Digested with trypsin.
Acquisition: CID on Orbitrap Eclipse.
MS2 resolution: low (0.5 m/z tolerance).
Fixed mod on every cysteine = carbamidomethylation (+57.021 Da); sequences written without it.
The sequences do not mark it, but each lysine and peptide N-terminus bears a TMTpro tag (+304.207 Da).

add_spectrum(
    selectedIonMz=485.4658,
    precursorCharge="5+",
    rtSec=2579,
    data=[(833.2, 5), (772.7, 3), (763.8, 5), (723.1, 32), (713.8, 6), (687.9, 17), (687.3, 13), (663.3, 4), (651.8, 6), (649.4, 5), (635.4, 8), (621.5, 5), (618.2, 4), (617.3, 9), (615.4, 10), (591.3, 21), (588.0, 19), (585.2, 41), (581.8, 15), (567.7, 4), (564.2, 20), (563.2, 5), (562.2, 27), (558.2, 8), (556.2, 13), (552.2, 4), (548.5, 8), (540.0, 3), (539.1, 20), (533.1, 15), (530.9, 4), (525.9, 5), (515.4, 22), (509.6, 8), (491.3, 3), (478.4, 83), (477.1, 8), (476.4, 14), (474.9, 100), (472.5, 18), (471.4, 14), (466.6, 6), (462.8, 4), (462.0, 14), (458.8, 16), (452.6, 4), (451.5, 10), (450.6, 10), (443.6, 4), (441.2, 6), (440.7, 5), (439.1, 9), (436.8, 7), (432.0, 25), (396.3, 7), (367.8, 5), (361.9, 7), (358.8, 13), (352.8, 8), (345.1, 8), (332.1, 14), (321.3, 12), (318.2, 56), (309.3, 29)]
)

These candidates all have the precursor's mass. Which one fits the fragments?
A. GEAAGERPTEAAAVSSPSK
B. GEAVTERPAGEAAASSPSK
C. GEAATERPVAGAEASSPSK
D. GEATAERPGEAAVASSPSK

GEATAERPGEAAVASSPSK, choice D.

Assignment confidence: 0.99
Interpreted peaks:
- 318.2: y3++
- 723.1: b12++
- 562.2: b3
- 564.2: y14+++
- 687.3: b11++
- 635.4: y3
- 651.8: b10++
- 563.2: b3 isotope
- 663.3: b4
- 491.3: b2